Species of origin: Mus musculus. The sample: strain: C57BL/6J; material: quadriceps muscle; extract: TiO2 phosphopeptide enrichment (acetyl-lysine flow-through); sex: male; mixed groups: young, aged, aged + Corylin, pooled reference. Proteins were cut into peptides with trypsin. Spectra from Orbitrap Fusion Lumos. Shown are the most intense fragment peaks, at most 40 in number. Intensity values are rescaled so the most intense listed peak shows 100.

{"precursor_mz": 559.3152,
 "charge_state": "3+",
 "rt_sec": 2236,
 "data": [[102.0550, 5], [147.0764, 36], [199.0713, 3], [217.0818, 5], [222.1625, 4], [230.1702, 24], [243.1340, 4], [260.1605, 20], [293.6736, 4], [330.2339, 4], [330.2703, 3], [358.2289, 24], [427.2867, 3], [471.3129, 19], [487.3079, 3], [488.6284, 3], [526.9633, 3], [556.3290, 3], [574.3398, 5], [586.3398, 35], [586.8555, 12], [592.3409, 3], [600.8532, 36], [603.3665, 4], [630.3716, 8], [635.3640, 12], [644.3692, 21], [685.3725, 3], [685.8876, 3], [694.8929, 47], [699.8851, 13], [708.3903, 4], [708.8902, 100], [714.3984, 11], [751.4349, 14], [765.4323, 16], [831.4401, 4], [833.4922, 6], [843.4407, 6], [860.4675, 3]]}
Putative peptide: (+229.16)-QIDQEK(+229.16)SELQ - confident, 99%
Cleavages seen: 9 of 9; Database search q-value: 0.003; Species: Mus musculus; Observed mass: 1674.924 Da; Peptide ends: one end was not made by the enzyme
Interpreted peaks:
y1 +Q 147.0764
y2 +L 260.1605
y5 +K(+229.16)SE 833.4922
b1 +(+229.16)-Q 358.2289
b2 +I 471.3129
b3 +D 586.3398
b4 +Q 714.3984
b5 +E 843.4407
b6^2+ +K(+229.16) 600.8532
b7^2+ +S 644.3692
b8^2+ +E 708.8902
b9^2+ +L 765.4323
y2-NH3 243.1340
b6-NH3^2+ 592.3409
b7-H2O^2+ 635.3640
b8-H2O^2+ 699.8851
a1 330.2339
internal-SE-H2O 199.0713
internal-SE 217.0818
internal-EK(+229.16) 487.3079
internal-EK(+229.16)S-H2O 556.3290
internal-EK(+229.16)S 574.3398
imm E 102.0550
whole tag 230.1702